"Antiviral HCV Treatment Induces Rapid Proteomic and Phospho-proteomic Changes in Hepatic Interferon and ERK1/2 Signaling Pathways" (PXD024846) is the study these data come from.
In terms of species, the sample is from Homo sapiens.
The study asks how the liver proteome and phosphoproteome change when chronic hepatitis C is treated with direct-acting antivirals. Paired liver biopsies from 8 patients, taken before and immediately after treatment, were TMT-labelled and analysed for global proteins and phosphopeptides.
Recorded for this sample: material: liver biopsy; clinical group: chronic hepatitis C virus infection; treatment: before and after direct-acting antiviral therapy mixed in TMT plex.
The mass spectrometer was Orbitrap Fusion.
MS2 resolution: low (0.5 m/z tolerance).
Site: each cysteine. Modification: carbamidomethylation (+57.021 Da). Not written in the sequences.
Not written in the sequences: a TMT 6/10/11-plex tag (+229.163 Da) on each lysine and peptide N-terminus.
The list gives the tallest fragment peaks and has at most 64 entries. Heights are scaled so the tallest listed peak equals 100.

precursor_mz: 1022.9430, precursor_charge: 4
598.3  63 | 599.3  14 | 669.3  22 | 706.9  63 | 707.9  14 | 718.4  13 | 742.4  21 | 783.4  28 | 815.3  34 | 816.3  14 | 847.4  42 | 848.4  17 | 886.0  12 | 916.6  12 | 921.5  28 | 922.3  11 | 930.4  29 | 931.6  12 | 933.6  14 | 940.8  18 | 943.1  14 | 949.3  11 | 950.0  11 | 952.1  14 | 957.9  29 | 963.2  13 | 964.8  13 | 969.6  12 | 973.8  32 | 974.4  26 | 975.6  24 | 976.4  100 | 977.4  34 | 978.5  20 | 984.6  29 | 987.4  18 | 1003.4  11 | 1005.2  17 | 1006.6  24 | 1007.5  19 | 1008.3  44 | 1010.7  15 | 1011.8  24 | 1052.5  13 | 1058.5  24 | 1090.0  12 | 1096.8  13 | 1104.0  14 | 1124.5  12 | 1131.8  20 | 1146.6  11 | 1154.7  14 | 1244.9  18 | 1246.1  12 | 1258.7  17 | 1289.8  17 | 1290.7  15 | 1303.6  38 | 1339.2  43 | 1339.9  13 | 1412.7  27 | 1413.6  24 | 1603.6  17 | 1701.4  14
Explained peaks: no ion series assigned
First choice: not identified
Neutral mass: 4087.743 Da